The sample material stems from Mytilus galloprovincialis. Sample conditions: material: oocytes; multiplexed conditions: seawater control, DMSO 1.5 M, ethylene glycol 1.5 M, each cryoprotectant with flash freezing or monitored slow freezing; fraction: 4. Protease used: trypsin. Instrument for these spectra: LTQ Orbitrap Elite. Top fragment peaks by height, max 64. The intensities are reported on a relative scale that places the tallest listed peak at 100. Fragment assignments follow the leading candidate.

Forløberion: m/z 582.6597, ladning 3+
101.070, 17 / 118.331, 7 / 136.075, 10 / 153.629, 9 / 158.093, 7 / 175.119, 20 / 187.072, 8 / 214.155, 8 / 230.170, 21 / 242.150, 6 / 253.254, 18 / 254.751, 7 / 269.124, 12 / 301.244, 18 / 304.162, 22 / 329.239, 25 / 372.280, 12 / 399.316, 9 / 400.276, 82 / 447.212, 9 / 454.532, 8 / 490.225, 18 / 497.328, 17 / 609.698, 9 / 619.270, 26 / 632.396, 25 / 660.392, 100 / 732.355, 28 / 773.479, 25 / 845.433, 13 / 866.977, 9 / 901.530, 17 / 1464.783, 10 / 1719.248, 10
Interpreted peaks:
ion	m/z
Imm-Q	101.070
Imm-Y	136.075
y1-NH3	158.093
y1	175.119
internal-EG	187.072
internal-LQ-CO	214.155
whole tag	230.170
internal-LQ	242.150
a1	301.244
y2	304.162
b1	329.239
a2	372.280
b2	400.276
y4	490.225
b3	497.328
y5	619.270
a4	632.396
b4	660.392
y6	732.355
b5	773.479
y7	845.433
b6	901.530
Peptide call: [+229.1629]-VAPYLQLIEGEER (99%)
Modifications: a TMT 6/10/11-plex tag on the N-terminus
Calculated mass: 1744.9562 Da
Precursor error: +0.6 ppm
Share of listed intensity explained: 82%
Bond coverage: 11 of 12